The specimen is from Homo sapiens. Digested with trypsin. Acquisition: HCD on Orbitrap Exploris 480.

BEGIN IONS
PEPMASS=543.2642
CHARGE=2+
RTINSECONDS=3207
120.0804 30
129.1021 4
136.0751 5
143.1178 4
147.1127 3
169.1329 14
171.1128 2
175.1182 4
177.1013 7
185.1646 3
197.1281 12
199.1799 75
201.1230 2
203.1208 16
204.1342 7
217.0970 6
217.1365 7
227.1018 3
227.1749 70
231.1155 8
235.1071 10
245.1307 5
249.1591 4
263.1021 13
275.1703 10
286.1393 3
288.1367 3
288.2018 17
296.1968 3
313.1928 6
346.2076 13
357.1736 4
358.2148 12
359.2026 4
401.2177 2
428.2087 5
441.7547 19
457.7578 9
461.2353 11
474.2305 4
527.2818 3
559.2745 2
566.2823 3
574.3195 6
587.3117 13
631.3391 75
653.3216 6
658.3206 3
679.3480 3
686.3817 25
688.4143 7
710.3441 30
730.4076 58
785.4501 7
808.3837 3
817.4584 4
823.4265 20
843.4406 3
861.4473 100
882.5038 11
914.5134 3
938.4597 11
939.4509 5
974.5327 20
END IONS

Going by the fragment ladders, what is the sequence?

The precursor is at m/z 543.2642, its charge is 2+, and its neutral mass is 1084.514 Da.

Stepping through the y ions from the C-terminus, beginning from water plus a proton (19.018):
y1 175.1182: +156.1004 = R
y2 288.2018: +113.0836 = L/I
y? 653.3216: +365.1198 = a gap of unknown composition
y? 710.3441: +57.0225 = G
y? 823.4265: +113.0824 = L/I
y? 938.4597: +115.0332 = D
Difference between MH+ and the last y ion: 147.06 = F

What the steps support is FDLG{365.1198}LR; they leave the rest open. I and L are not distinguished.

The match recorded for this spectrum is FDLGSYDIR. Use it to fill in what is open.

365.1198 = SYD (calculated 365.122)
Peptide mass: 1084.519 Da (calculated).

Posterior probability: 99%
Peak labels:
y(1) +R	175.12
y(2) +I	288.20
y(5) +SYD	653.32
y(6) +G	710.34
y(7) +L	823.43
y(8) +D	938.46
b(2) +FD	263.10
a(2)	235.11
immonium F	120.08
immonium Y	136.08